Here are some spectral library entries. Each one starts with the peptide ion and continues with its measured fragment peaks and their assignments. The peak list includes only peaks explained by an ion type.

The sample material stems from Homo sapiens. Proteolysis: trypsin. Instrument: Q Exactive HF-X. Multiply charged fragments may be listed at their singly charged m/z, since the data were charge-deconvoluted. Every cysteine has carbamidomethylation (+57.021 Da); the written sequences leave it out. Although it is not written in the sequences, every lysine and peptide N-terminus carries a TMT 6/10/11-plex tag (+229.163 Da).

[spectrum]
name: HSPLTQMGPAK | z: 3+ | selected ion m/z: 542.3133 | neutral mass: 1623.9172
m/z (Th),RA,Ion
101.071,57,imm(Q)
104.053,34,imm(M)
110.071,663,imm(H)
155.082,41,GP internal
167.082,16,SP-H2O internal
185.092,22,SP internal
212.103,16,TQ-H2O internal
218.629,25,b2-H2O++
227.634,23,b2++
230.114,19,TQ internal
230.170,390,whole tag
339.234,16,a1
367.229,106,b1
376.276,477,y1
426.266,19,a2
436.251,49,b2-H2O
438.250,21,b6-H2O++
447.255,18,b6++
447.313,1000,y2
454.261,182,b2
523.319,41,a3
544.366,250,y3
551.314,58,b3
601.387,228,y4
636.404,93,a4
664.398,155,b4
732.430,95,y5
747.435,218,b5-H2O
765.447,35,b5
893.498,32,b6
Est. probability: 99%

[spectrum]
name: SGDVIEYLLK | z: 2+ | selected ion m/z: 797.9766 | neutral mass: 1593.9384
m/z (Th),RA,Ion
102.055,147,imm(E)
136.076,285,imm(Y)
230.170,1000,whole tag
317.202,49,b1
376.276,630,y1
489.251,429,b3
489.360,213,y2
588.320,188,b4
602.446,84,y3
701.404,107,b5
765.509,110,y4
830.448,121,b6
831.451,124,b6 13C
993.509,67,b7
1007.636,52,y6
1106.597,136,b8
1106.702,74,y7
Est. probability: 99%

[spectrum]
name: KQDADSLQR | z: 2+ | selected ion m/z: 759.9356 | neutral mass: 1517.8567
m/z (Th),RA,Ion
175.119,93,y1
230.170,82,whole tag
286.151,19,y2-NH3
303.177,12,y2
503.293,222,y4
587.428,26,b1
689.358,100,y6
750.931,29,precursor-H2O++
830.514,113,b3
932.442,13,y8
1016.579,146,b5
1103.610,49,b6
1188.701,24,a7
1216.696,34,b7
1344.756,38,b8
1518.865,1000,precursor
Est. probability: 99%

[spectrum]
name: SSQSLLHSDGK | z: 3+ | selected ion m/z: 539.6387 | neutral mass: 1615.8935
m/z (Th),RA,Ion
110.072,1000,imm(H)
197.104,15,HS-CO internal
223.157,30,LH-CO internal
225.099,83,HS internal
230.171,284,whole tag
251.152,58,LH internal
317.204,35,b1
322.116,13,HSD-H2O internal
338.184,10,LHS internal
340.127,19,HSD internal
376.278,78,y1
397.149,12,HSDG internal
404.237,54,b2
433.300,490,y2
504.302,32,a3
514.286,14,b3-H2O
532.296,169,b3
535.299,21,b8++
548.327,271,y3
591.333,88,a4
592.810,14,b9++
601.318,244,b4-H2O
617.350,46,y4-H2O
619.328,655,b4
635.360,738,y4
704.418,240,a5
714.403,112,b5-H2O
732.413,676,b5
754.409,225,y5-H2O
772.419,458,y5
817.503,67,a6
845.498,395,b6
867.494,31,y6-H2O
885.505,53,y6
954.564,16,a7
982.558,34,b7
1616.906,125,precursor
Est. probability: 99%

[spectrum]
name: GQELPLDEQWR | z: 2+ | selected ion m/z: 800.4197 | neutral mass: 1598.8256
m/z (Th),RA,Ion
101.071,85,imm(Q)
102.055,49,imm(E)
112.087,54,imm(R-NH3)
158.092,170,y1-NH3
159.092,274,imm(W)
175.119,593,y1
230.170,622,whole tag
259.197,67,a1
287.191,207,b1
326.171,214,PLD internal
344.172,241,y2-NH3
361.198,113,y2
387.255,155,a2
415.250,264,b2
455.213,87,PLDE internal
472.236,51,y7++
489.258,252,y3
516.298,283,a3
544.293,996,b3
583.272,95,PLDEQ internal
600.288,50,y4-H2O
618.299,1000,y4
629.382,200,a4
657.332,278,y10++
657.377,876,b4
733.325,61,y5
754.430,71,b5
867.514,48,b6
943.463,156,y7
982.540,180,b7
1111.583,153,b8
1185.591,80,y9
1313.648,34,y10
Est. probability: 99%